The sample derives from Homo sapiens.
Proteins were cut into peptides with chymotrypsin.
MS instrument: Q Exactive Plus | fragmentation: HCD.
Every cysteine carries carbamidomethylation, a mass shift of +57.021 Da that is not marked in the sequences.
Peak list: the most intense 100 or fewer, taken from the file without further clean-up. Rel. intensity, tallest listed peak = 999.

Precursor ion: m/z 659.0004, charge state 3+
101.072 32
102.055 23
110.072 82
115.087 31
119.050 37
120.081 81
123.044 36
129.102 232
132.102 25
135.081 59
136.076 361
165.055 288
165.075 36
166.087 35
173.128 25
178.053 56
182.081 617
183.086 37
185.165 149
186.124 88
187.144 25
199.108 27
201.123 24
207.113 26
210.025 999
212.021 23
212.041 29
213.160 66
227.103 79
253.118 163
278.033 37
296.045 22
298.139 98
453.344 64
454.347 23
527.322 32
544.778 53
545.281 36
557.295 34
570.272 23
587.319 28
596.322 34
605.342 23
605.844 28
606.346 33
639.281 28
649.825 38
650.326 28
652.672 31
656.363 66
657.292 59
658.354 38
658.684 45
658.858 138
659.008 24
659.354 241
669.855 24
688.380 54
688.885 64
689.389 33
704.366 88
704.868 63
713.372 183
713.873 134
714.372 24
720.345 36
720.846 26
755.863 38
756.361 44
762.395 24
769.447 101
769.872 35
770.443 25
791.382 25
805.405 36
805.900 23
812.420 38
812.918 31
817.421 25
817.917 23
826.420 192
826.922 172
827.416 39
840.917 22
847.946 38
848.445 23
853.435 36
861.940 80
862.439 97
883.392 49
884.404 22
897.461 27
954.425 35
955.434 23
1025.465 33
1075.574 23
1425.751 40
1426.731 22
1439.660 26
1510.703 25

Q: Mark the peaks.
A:
182.081,y1 +Y
253.118,y2 +A
213.160,b2 +IV
527.322,b5 +GKE
656.363,b6 +E
769.447,b7 +I
596.322,b11++
669.855,b12++ +F
1425.751,b13 +S
713.372,b13++
826.420,b15++ +PE
861.940,b16++ +A
897.461,b17++ +A
587.319,b11-H2O++
704.366,b13-H2O++
817.421,b15-H2O++
853.435,b16-NH3++
185.165,a2
298.139,internal PEA
102.055,imm E
110.072,imm H
120.081,imm F
136.076,imm Y
183.086,y1 M+1
704.868,b13-H2O++ M+1
713.873,b13++ M+1
714.372,b13++ M+2
817.917,b15-H2O++ M+1
826.922,b15++ M+1
862.439,b16++ M+1

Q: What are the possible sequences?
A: IVGKEEIPTHSFSPEAAY
Match probability: 0.99

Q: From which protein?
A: Transmembrane protein 135 (TMEM135, Q86UB9), residues 186 to 203.

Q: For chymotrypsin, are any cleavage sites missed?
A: Number missed: 1, directly after F12.

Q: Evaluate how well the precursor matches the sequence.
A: Calculated m/z 658.9984 implies an error of +3.0 ppm.